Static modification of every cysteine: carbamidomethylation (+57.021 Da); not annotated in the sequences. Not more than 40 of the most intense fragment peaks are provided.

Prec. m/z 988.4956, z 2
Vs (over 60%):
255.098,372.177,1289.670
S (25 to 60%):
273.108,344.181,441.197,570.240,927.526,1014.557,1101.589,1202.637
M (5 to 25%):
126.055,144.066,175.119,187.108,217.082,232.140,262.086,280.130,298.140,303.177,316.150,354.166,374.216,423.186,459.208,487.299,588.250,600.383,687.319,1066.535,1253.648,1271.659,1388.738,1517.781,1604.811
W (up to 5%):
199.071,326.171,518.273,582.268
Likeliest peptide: (ac)-TEVSEVSTSSPTELLAAGR (0.99)
Modified residues: acetylation on the N-terminus
Chemical formula: C82H138N22O34
Monoisotopic mass: 1974.9746 Da
Precursor error: +1.0 ppm
Share of listed intensity explained: 92%
Observed mass: 1974.977 Da
Order taken from the database: P11-E13
Peaks accounted for: 144.066 is b1 | 175.119 is y1 | 187.108 is internal VS | 199.071 is internal SE-H2O | 217.082 is internal SE | 232.140 is y2 | 255.098 is b2-H2O | 273.108 is b2 | 298.140 is internal EVS-H2O | 303.177 is y3 | 316.150 is internal EVS | 344.181 is a3 | 354.166 is b3-H2O | 372.177 is b3 | 374.216 is y4 | 441.197 is b4-H2O | 459.208 is b4 | 487.299 is y5 | 570.240 is b5-H2O | 588.250 is b5 | 600.383 is y6 | 687.319 is b6 | 927.526 is y9 | 1014.557 is y10 | 1101.589 is y11 | 1202.637 is y12 | 1271.659 is y13-H2O | 1289.670 is y13 | 1388.738 is y14 | 1517.781 is y15 | 1604.811 is y16

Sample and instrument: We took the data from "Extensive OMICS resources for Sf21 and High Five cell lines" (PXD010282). Species in the dataset: Spodoptera frugiperda and Trichoplusia ni. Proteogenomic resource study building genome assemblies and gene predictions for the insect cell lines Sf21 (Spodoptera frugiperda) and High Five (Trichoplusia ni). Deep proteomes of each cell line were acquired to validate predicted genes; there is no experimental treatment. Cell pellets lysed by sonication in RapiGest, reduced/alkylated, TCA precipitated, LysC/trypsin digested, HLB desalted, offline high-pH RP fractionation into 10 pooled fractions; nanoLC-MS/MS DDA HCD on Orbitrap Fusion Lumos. The sample: strain: Sf21; material: cells; extract: tryptic peptides, high pH reversed-phase prefractionated; method: MaxQuant Andromeda peak list, HCD FTMS. Proteolysis: trypsin. Charge deconvolution was applied to those fragments whose charge was readable.